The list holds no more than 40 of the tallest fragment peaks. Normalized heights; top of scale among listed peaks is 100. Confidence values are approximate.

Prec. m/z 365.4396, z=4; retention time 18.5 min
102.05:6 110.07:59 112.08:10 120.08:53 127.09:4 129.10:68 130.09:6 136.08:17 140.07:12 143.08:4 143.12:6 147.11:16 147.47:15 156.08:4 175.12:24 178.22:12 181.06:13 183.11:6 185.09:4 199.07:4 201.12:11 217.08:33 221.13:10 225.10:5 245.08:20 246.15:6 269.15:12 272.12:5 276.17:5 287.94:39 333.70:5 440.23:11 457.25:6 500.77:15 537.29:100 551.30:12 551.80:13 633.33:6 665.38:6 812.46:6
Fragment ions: y1 +R at 175.12; y2 +A at 246.15; y4 +GH at 440.23; y5 +P at 537.29; y5^2 at 269.15; y6 +K at 665.38; y7 +F at 812.46; y8^2 +T at 457.25; y9^2 +S at 500.77; y10^2 +T at 551.30; a2 at 201.12; int(DE-CO) at 217.08; int(DE) at 245.08; int(FK) at 276.17; immonium E at 102.05; immonium H at 110.07; immonium F at 120.08; y10^2 M+1 at 551.80
Best hit: LDETSTFKPGHAR
Certainty: 99%
Mods: none; Formula: C63H99N19O21; Error: +2.1 ppm; Matched intensity: 59%; Bonds covered: 9 of 12; Measured neutral mass: 1457.729 Da; Specificity: one end was not made by the enzyme; Residues whose order the peaks leave open: L1-E3, G10-H11

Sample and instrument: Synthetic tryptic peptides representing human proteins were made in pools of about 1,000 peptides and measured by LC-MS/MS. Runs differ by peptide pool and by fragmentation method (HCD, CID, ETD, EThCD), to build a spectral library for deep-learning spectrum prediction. Sample conditions: run type: standard; material: synthetic tryptic peptide pool. Data were collected with HCD fragmentation on Orbitrap Fusion ETD. No biological sample was used; the peptides were synthesised.